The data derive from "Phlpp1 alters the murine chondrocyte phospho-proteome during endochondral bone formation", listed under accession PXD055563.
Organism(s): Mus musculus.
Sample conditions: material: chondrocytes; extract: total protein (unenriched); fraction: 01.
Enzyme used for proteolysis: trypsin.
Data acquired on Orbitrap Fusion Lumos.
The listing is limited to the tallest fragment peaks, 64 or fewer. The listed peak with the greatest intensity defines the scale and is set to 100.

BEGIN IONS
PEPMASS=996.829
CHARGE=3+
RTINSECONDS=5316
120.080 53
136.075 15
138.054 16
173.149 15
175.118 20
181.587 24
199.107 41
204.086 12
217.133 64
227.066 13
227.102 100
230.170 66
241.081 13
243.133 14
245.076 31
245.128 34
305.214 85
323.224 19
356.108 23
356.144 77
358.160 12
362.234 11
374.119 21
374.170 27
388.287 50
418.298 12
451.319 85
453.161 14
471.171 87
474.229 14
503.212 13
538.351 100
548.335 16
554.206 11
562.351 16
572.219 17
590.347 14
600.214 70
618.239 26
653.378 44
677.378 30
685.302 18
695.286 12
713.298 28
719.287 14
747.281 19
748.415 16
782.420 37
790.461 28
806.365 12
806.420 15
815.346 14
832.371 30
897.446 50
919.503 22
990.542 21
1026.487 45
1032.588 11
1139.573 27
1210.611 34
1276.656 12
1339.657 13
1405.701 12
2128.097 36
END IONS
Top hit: FPEEDEILEK(tmtpro)DEALEDEDSK(tmtpro) (high)
Modified residues: a TMTpro tag on K10 and a TMTpro tag on K20
Formula: C117[13C]14H204N24[15N]4O50
Intensity explained: 60%
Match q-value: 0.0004
Protein match: Eukaryotic translation initiation factor 2 subunit 2 (Eif2s2, Q99L45)
Protein's organism: Mus musculus
Precursor neutral mass: 2987.465 Da
Fragment assignments: imm. F at 120.080, a2+ at 217.133, b2+ at 245.128, cleaved tag at 305.214, internal-EED-H2O at 356.108, internal-PEE at 356.144, internal-DEI at 358.160, internal-EED at 374.119, b3+ at 374.170, y1+ at 451.319, internal-PEED at 471.171, b4+ at 503.212, y2+ at 538.351, internal-PEEDE at 600.214, b5+ at 618.239, y3+ at 653.378, internal-EK(tmtpro)D at 677.378, internal-PEEDEI at 713.298, a6+ at 719.287, b6+ at 747.281, internal-K(tmtpro)DEA at 748.415, y4+ at 782.420, internal-LEK(tmtpro)D at 790.461, internal-EK(tmtpro)DE at 806.420, y5+ at 897.446, y6+ at 1026.487, y7+ at 1139.573, y8+ at 1210.611, y9+ at 1339.657